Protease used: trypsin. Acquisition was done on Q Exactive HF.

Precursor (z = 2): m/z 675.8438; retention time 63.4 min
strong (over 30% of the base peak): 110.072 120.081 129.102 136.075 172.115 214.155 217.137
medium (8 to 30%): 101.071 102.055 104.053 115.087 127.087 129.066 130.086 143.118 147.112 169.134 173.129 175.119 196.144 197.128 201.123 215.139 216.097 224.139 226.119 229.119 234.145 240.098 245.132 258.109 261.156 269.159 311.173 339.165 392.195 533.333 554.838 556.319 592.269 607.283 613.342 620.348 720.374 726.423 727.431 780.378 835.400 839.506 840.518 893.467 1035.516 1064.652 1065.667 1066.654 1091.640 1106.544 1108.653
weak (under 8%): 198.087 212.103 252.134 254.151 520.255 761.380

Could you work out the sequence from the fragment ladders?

Given a precursor m/z of 675.8438 and a charge of 2+, the neutral mass equals 1349.673 Da.

y ladder, starting at 19.018 for water plus a proton, read from the C-terminus:
y1 147.112: +128.094 = K
y2 261.156: +114.044 = N
y3 392.195: +131.039 = M
y4 520.255: +128.060 = Q
y5 607.283: +87.028 = S
y6 720.374: +113.091 = L/I
y7 835.400: +115.026 = D
y9 1035.516: +200.116 = a gap consistent with L/I + S, or T + V
y10 1106.544: +71.028 = A
Last y ion to whole peptide (MH+): 244.14 = a gap consistent with F + P, or L/I + M

These steps get as far as [gap 244.14]A[gap 200.116]DLSQMNK, leaving the gaps open. L is written for L/I.

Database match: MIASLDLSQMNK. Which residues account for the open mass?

244.14 = MI (calculated 244.125)
200.116 = SL (calculated 200.116)
Total: 1349.668 Da calculated, 1349.673 Da from the precursor.

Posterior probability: 0.99
Matched peaks: 217.137 a2+, 129.102 y1-H2O+, 245.132 b2+, 104.053 imm M, 1106.544 y10+, 147.112 y1+, 607.283 y5+, 130.086 y1-NH3+, 1035.516 y9+, 101.071 imm Q, 835.400 y7+, 720.374 y6+, 392.195 y3+, 261.156 y2+, 520.255 y4+